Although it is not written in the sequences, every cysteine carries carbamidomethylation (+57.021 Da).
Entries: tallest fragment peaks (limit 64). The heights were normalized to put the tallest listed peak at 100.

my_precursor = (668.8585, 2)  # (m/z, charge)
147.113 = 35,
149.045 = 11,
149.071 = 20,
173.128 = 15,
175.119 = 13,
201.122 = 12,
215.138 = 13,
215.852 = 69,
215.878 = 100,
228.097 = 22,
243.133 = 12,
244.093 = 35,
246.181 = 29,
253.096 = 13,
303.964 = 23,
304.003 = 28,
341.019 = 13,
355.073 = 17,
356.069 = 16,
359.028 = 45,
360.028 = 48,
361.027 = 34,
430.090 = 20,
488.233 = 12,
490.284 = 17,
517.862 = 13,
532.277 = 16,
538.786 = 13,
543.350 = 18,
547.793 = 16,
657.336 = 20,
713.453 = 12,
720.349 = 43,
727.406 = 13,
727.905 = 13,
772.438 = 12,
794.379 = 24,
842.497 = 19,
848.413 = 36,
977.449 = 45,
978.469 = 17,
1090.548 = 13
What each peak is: 147.113 -> y1 | 215.138 -> a2 | 243.133 -> b2 | 246.181 -> y2 | 490.284 -> y9++ | 538.786 -> y10-H2O++ | 543.350 -> y5 | 547.793 -> y10++ | 713.453 -> y7 | 842.497 -> y8
Shortlist:
  LEDHEGLPTVVK (prob. 0.99)
Modified residues: none | Elemental formula: C59H97N15O20 | Mass error: -0.7 ppm | Bond coverage: 7 of 11 | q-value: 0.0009

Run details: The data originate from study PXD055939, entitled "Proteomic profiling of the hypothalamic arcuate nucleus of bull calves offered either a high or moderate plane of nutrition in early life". Organism of origin: Bos taurus. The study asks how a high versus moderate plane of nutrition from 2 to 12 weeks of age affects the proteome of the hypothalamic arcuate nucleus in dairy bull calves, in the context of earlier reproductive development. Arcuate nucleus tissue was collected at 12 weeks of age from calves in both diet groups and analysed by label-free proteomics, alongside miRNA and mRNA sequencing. Sample details: material: hypothalamic arcuate nucleus. The peptides come from proteins digested with trypsin. Tandem mass spectra were obtained on Q Exactive HF by means of HCD fragmentation.